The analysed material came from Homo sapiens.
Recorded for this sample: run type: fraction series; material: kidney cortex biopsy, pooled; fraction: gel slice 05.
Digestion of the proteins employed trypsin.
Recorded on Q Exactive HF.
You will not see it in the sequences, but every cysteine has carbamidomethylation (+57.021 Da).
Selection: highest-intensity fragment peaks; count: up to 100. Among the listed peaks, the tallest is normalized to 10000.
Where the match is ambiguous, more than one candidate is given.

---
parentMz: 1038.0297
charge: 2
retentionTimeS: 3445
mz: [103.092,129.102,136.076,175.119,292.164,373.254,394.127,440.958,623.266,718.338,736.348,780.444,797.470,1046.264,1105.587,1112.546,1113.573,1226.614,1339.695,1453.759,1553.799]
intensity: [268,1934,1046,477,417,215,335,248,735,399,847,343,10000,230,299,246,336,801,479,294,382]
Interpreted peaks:
136.08  imm(Y)
175.12  y1
292.16  internal YK
373.25  y3
394.13  b3
623.27  b5
718.34  b6-18
736.35  b6
780.44  y7-17
797.47  y7
1226.61  y11
1339.70  y12
Match: DDYKTLINAEDPPMVVVR, probability 90%
Chemical formula: C91H147N23O30S
Monoisotopic mass: 2074.0405 Da
Precursor mass error: +2.1 ppm
Explained intensity: 79%
Cleavages seen: 7 of 17
Source protein: Ras GTPase-activating-like protein IQGAP1 (IQGAP1, P46940)
Location: 853-870
Order not fixed by the main ion series: D1-Y3, K4-T5, N8-D11, P12-V15